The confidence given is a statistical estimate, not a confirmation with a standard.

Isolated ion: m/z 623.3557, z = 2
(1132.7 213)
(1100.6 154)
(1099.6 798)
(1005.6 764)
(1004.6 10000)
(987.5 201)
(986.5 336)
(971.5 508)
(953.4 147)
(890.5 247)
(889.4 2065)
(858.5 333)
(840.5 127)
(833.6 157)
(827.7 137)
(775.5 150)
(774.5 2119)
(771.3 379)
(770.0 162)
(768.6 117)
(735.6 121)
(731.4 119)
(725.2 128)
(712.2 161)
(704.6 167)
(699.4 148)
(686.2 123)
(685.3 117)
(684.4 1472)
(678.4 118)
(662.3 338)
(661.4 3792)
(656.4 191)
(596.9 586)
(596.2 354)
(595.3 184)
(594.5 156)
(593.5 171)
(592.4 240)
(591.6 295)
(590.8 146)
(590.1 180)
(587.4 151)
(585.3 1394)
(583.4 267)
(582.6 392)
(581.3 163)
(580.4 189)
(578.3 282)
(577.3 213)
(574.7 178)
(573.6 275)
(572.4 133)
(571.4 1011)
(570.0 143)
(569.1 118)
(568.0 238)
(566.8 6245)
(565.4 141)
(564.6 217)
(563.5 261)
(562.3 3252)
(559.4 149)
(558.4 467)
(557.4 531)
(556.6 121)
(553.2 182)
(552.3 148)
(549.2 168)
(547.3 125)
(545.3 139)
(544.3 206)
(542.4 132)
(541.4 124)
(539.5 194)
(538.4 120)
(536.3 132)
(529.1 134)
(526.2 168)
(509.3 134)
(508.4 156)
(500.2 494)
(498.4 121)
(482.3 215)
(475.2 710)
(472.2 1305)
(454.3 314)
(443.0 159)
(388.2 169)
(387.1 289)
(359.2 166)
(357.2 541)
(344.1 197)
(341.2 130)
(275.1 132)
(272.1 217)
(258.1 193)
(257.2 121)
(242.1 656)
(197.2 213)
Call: IKDDIVSSLQK, probability 0.99
Molecular formula: C54H96N14O19
Error: -0.6 ppm
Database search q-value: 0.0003
Peak assignments: 242.1 = b2 | 357.2 = b3 | 454.3 = b4-H2O | 472.2 = b4 | 475.2 = y4 | 544.3 = y5-H2O | 562.3 = y5 | 563.5 = y5 iso1 | 566.8 = y10++ | 585.3 = b5 | 661.4 = y6 | 662.3 = y6 iso1 | 684.4 = b6 | 685.3 = b6 iso1 | 771.3 = b7 | 774.5 = y7 | 775.5 = y7 iso1 | 858.5 = b8 | 889.4 = y8 | 890.5 = y8 iso1 | 971.5 = b9 | 986.5 = y9-H2O | 1004.6 = y9 | 1005.6 = y9 iso1 | 1099.6 = b10 | 1100.6 = b10 iso1 | 1132.7 = y10

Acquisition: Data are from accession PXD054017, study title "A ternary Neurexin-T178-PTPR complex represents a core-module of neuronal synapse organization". The study covers Mus musculus and Rattus norvegicus. Conditions of this sample: material: brain membrane fraction; treatment: affinity purification with anti-TAFA1; method: Orbitrap Elite, CID top10. Peptides were generated by digestion with trypsin. The spectra were recorded with CID fragmentation. Low-resolution MS/MS; allow 0.5 m/z on fragment masses.